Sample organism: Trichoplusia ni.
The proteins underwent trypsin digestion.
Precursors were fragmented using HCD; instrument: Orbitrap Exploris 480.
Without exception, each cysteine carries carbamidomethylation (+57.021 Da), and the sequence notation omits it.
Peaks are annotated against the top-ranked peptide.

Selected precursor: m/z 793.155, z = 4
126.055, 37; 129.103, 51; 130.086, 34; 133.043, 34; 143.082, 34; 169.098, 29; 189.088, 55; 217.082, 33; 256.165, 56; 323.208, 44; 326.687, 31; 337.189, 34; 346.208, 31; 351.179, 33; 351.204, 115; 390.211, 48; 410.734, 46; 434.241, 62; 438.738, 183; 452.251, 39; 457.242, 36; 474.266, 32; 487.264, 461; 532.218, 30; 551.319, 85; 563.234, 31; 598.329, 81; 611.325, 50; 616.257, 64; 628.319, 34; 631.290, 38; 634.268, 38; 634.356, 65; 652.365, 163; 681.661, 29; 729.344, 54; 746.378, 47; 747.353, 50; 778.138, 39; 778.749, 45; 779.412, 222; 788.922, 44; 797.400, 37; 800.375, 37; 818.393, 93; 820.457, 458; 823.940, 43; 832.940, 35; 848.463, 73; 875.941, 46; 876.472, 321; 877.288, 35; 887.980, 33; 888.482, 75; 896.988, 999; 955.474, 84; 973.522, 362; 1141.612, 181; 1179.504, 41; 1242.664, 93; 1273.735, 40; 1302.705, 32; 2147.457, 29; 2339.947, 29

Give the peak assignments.
y1-H2O 129.103; y1-NH3 130.086; immonium C(cam) 133.043; PA internal 169.098; a2 189.088; b2 217.082; ALA internal 256.165; y3 346.208; VPPG internal 351.204; y7^2 390.211; y8^2 438.738; PPGVT internal 452.251; y4-NH3 457.242; y4 474.266; y9^2 487.264; PPGVTV internal 551.319; b6 563.234; y18^3 598.329; y5 611.325; b7-H2O 616.257; PPPAHQ internal 628.319; b7 634.268; b8-H2O 729.344; b8 747.353; y7 779.412; b9-H2O 800.375; b9 818.393; y17^2 848.463; y8 876.472; y18-H2O^2 887.980; y18-NH3^2 888.482; y18^2 896.988; y9 973.522; y11 1141.612; b13 1179.504; y12 1242.664

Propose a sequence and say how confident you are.
DTSTGTALAGSGCVVPPGVTVTPAPPPAHQQAK (confidence 99%)

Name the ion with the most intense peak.
Identity of m/z 896.988: y18^2 - the last 18 residues (PPGVTVTPAPPPAHQQAK), charge 2+.

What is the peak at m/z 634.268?
For m/z 634.268, the assignment is b7: the first 7 residues (DTSTGTA), charge 1+.

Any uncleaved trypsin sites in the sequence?
Missed sites: 0.